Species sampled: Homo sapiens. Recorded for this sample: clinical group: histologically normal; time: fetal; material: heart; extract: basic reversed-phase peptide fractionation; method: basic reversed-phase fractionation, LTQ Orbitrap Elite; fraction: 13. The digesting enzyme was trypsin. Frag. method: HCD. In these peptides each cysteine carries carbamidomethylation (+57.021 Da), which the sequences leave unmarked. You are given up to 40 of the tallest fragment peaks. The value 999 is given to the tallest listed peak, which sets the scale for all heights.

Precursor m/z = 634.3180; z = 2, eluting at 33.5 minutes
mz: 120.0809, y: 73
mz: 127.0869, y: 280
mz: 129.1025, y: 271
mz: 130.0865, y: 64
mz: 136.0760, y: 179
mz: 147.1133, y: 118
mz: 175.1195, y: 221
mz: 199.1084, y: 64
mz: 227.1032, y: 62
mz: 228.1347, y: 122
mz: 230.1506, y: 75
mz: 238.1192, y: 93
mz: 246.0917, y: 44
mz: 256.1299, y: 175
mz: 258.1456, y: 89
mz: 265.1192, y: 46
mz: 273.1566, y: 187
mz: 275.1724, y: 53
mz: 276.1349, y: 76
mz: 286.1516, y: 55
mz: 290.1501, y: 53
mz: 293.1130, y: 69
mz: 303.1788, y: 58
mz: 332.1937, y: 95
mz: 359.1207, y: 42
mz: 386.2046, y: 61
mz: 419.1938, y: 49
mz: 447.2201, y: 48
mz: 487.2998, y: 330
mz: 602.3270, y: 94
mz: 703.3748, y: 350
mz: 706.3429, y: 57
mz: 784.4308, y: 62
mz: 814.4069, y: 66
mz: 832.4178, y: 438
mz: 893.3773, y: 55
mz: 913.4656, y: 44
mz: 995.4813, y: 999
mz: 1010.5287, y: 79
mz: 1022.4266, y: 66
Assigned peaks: 136.08 (immonium Y) | 175.12 (y1) | 256.13 (b2-NH3) | 265.12 (YE-CO internal) | 273.16 (b2) | 286.15 (y2-NH3) | 293.11 (YE internal) | 303.18 (y2) | 419.19 (b3-NH3) | 487.30 (y4) | 602.33 (y5) | 703.37 (y6) | 814.41 (y7-H2O) | 832.42 (y7) | 995.48 (y8)
Candidates, best first:
* (carb)-TKYETDAIQR, 0.99
Modifications: carbamylation on the N-terminus
Chemical formula: C53H86N16O20
Calculated monoisotopic mass: 1266.6204 Da
Precursor mass error: +0.8 ppm
Explained intensity: 61%
Cleavages seen: 7 of 9
Neutral mass: 1266.621 Da